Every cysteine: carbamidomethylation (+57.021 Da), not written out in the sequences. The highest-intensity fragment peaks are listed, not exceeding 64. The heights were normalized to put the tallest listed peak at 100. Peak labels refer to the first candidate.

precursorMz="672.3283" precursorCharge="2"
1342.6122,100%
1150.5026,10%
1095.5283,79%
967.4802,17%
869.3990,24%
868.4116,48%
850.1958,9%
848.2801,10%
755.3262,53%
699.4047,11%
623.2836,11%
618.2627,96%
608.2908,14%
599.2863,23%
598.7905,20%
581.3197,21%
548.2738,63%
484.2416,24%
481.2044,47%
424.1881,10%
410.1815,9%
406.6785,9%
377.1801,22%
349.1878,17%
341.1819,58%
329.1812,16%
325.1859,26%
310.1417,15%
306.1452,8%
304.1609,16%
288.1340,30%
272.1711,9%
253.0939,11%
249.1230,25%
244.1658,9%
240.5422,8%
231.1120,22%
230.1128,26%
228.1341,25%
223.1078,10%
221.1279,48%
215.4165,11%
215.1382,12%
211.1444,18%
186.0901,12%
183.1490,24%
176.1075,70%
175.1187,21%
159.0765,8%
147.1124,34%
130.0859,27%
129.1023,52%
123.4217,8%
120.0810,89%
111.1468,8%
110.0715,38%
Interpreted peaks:
| m/z | ion |
|---|---|
| 618.2627 | y5 |
| 120.0810 | F immonium |
| 1095.5283 | y10 |
| 548.2738 | y10++ |
| 755.3262 | y6 |
| 129.1023 | y1-H2O |
| 221.1279 | a2 |
| 868.4116 | y7 |
| 481.2044 | y4 |
| 110.0715 | H immonium |
| 147.1124 | y1 |
| 288.1340 | b3-H2O |
| 130.0859 | y1-NH3 |
| 230.1128 | TGA internal |
| 228.1341 | GAV internal |
| 249.1230 | b2 |
| 484.2416 | y8++ |
| 599.2863 | b11++ |
| 377.1801 | b4 |
| 231.1120 | b2-H2O |
| 598.7905 | y11++ |
| 349.1878 | a4 |
| 967.4802 | y8 |
| 329.1812 | TGAV internal |
| 310.1417 | y2 |
| 424.1881 | y3 |
| 306.1452 | b3 |
| 159.0765 | TG internal |
Best hit: FTGAVLHHGNM[Dioxidation]K
Confidence in the match: probable, 90%
Precursor mass error: -2.3 ppm; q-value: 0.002; Order not fixed by the main ion series: none

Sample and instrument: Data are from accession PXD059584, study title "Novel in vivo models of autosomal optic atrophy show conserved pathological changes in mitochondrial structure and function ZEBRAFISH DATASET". Source organism: Danio rerio. Sample conditions: material: larval heads. Protein digestion was performed with trypsin. The peptides were measured on Q Exactive. Fragment peaks have been charge-reduced to 1+ wherever their charge could be determined.